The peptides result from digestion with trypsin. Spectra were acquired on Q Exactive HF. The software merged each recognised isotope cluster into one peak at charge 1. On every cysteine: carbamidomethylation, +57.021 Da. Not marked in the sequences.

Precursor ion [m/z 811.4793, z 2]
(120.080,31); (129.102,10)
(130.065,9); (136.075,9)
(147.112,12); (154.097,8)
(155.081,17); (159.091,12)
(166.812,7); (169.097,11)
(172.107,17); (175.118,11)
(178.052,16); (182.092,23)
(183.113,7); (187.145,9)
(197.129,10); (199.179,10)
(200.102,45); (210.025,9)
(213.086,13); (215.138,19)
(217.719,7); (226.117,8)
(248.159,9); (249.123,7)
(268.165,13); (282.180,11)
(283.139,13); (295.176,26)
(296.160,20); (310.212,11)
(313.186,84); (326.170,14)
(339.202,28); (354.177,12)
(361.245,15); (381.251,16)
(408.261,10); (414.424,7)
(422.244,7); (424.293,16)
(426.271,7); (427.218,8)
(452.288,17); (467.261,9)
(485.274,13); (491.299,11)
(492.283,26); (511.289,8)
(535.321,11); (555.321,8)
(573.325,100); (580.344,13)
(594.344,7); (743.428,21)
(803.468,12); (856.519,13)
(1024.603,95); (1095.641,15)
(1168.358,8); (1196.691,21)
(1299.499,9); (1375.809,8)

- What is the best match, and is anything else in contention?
  QALLTAPALGLPDLTK - 0.99

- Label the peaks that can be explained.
    147.112 y1+
  248.159 y2+
  361.245 y3+
  573.325 y5+
  743.428 y7+
  856.519 y8+
  1024.603 y10+
  1095.641 y11+
  1196.691 y12+
  200.102 b2+
  313.186 b3+
  426.271 b4+
  129.102 y1-H2O+
  555.321 y5-H2O+
  182.092 b2-H2O+
  295.176 b3-H2O+
  296.160 b3-NH3+
  408.261 b4-H2O+
  580.344 b6-H2O+
  172.107 a2+
  169.097 internal-AP
  187.145 internal-LT-CO
  197.129 internal-LT-H2O
  213.086 internal-PD
  215.138 internal-LT
  268.165 internal-GLP
  282.180 internal-PAL
  326.170 internal-LPD
  339.202 internal-PALG
  381.251 internal-LGLP
  427.218 internal-PDLT
  452.288 internal-PALGL

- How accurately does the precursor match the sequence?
  Taking 811.4798 as the calculated m/z, the error equals -0.6 ppm.